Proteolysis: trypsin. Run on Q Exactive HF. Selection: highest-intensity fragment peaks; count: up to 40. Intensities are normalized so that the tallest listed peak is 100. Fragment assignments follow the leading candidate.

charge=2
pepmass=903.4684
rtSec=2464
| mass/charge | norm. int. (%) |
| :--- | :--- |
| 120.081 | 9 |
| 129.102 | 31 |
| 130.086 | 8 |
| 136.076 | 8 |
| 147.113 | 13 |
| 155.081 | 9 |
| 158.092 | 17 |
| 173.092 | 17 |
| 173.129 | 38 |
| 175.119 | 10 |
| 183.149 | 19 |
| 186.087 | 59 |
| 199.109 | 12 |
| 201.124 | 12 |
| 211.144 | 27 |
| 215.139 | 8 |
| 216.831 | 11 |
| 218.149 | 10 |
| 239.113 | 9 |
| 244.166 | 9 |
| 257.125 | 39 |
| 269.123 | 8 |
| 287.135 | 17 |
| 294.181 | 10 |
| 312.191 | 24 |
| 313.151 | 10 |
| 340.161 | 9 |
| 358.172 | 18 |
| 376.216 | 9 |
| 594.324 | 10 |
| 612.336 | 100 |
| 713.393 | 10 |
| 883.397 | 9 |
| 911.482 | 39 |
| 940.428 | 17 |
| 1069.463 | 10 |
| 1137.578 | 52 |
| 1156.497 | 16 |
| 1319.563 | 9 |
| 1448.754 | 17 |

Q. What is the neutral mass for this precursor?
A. The calculation (m/z − 1.00728) × 2 returns 1804.922 Da.

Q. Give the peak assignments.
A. [(147.113, "y1 +K"), (244.166, "y2 +P"), (612.336, "y6"), (911.482, "y9 +PTT"), (1137.578, "y11 +PE"), (1448.754, "y14 +PLT"), (186.087, "b2 +NA"), (257.125, "b3 +A"), (358.172, "b4 +T"), (129.102, "y1-H2O"), (130.086, "y1-NH3"), (594.324, "y6-H2O"), (239.113, "b3-H2O"), (340.161, "b4-H2O"), (158.092, "a2"), (155.081, "AT-H2O internal"), (173.092, "AT internal"), (183.149, "PL-CO internal"), (199.109, "TP internal"), (211.144, "PL internal"), (215.139, "LT internal"), (294.181, "TPL-H2O internal"), (312.191, "TPL internal")]

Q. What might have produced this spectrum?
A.
1) NAATPLTPEPTTPPSSPK - almost certain, 99%

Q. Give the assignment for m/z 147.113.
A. Ion: y1. m/z: 147.113. Corresponds to the last residue (K), charge 1+.